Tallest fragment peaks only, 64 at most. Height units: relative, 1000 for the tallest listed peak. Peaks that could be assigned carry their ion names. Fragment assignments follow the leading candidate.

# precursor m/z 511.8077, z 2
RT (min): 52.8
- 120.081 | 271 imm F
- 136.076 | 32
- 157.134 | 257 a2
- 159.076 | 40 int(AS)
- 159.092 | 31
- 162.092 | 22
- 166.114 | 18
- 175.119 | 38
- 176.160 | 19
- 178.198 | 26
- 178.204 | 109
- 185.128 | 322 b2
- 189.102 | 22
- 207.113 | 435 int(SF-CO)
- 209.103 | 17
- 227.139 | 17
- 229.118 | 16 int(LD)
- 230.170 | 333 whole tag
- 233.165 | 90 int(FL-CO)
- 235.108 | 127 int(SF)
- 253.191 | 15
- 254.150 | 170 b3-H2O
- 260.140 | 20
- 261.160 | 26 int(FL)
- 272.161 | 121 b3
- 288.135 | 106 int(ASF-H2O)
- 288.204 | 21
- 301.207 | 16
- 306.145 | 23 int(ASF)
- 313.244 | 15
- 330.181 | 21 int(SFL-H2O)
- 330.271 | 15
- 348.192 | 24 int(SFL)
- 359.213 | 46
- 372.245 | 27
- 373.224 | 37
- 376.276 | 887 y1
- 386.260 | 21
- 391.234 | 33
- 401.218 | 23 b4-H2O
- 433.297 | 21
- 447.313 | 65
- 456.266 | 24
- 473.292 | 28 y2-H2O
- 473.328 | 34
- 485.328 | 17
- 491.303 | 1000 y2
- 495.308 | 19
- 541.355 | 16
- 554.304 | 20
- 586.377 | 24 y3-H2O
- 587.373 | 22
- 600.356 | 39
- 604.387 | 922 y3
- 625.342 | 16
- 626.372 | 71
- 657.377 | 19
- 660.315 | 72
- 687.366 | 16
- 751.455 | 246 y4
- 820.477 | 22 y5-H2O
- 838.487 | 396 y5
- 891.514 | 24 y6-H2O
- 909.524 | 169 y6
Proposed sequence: IASFLDK[TMT6plex], confident
PTMs: a TMT 6/10/11-plex tag on K7
Formula: C45[13C]4H80N9[15N]O13
Calculated monoisotopic mass: 1021.6011 Da
Precursor error: -0.2 ppm
Explained intensity: 85%
Backbone bonds with an ion: 6 of 6
Protein: Sulfotransferase 1B1 (Sult1b1, Q9QWG7)
Taxon: Mus musculus
Neutral mass: 1021.601 Da

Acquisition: Sample: Mus musculus. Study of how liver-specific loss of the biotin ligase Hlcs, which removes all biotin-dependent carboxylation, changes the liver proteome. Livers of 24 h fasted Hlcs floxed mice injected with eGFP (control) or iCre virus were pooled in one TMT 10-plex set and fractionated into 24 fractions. Sample details: run type: fraction series; material: liver; genotype: Hlcs floxed; time: 24 h fasted; tmt mix: eGFP-injected control and iCre-injected Hlcs liver knockout; fraction: 4. Protease: trypsin. These are HCD spectra acquired on Orbitrap Fusion Lumos.